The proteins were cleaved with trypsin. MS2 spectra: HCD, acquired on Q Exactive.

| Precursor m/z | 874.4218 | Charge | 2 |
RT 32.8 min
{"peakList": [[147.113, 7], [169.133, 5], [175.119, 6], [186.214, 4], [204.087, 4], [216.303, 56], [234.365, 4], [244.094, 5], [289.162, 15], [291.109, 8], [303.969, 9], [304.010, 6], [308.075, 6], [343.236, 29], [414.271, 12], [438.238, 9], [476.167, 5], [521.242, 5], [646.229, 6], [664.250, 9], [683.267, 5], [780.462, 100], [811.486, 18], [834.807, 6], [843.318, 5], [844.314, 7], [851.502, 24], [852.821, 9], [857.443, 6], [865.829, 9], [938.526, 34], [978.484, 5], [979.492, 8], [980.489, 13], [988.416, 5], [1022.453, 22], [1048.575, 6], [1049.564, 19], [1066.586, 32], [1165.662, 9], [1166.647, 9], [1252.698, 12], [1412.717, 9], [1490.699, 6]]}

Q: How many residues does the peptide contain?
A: Its length is 17 residues.

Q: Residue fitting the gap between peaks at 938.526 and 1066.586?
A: The peaks are 128.060 apart, matching glutamine (Q) with residue mass 128.059.

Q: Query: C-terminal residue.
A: It is lysine (K).

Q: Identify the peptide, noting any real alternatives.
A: TSM(ox)C(cam)SVQSAPPTAAPVK
Assignment confidence: high, 99%

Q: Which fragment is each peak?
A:
| m/z | ion |
|---|---|
| 780.462 | y8 |
| 938.526 | y10 |
| 1066.586 | y11 |
| 343.236 | y3 |
| 851.502 | y9 |
| 1049.564 | y11-NH3 |
| 414.271 | y4 |
| 1252.698 | y13 |
| 1165.662 | y12 |
| 664.250 | b6-H2O |
| 438.238 | int PPTAA |
| 1412.717 | y14 |
| 147.113 | y1 |
| 308.075 | int M(ox)C(cam) |
| 1048.575 | y11-H2O |

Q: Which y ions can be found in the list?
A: y1, y3, y4, y8, y9, y10, y11, y12, y13 and y14.

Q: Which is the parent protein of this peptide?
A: Calpastatin (CAST, A0A3Q1LI46), residues 543 to 559.

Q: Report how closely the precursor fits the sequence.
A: Error +0.6 ppm vs. calculated m/z 874.4213.

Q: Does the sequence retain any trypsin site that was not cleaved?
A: There are none.